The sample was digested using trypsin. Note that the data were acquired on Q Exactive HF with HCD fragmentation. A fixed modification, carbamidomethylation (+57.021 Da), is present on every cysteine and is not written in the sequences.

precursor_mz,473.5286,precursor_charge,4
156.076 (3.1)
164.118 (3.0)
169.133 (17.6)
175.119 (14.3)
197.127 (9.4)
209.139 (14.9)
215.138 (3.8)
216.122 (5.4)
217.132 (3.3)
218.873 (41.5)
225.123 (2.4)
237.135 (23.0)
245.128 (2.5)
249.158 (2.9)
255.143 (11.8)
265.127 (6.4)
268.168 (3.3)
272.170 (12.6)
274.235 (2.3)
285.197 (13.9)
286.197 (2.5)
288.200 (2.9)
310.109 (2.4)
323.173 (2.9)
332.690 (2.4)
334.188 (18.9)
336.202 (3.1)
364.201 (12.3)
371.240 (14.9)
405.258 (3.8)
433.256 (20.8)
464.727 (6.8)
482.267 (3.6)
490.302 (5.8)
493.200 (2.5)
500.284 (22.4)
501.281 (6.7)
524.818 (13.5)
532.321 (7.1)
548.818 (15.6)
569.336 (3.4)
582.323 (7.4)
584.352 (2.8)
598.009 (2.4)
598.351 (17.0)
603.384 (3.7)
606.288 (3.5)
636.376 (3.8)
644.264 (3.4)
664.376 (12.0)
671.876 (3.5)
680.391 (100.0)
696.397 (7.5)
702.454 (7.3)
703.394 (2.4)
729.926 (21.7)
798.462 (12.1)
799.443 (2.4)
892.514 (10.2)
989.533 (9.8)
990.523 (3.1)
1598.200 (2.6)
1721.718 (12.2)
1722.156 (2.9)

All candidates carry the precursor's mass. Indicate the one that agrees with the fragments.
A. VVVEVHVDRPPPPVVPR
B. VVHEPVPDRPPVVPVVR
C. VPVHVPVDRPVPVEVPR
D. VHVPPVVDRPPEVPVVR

C, sequence VPVHVPVDRPVPVEVPR. b and y ions matched: 4 for A, 4 for B, 18 for C and 13 for D.

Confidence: 99%
Marked peaks:
  175.119 y1
  272.170 y2
  371.240 y3
  500.284 y4
  696.397 y6
  892.514 y8
  524.818 y9²⁺
  582.323 y10²⁺
  680.391 y12²⁺
  729.926 y13²⁺
  798.462 y14²⁺
  598.009 y16³⁺
  197.127 b2
  433.256 b4
  217.132 b4²⁺
  532.321 b5
  548.818 b10²⁺
  598.351 b11²⁺
  255.143 y2-NH3
  482.267 y4-H2O
  671.876 y12-NH3²⁺
  169.133 a2
  405.258 a4
  209.139 internal VH-CO
  237.135 internal VH
  334.188 internal PVH
  336.202 internal VHV
  664.376 internal PVDRPV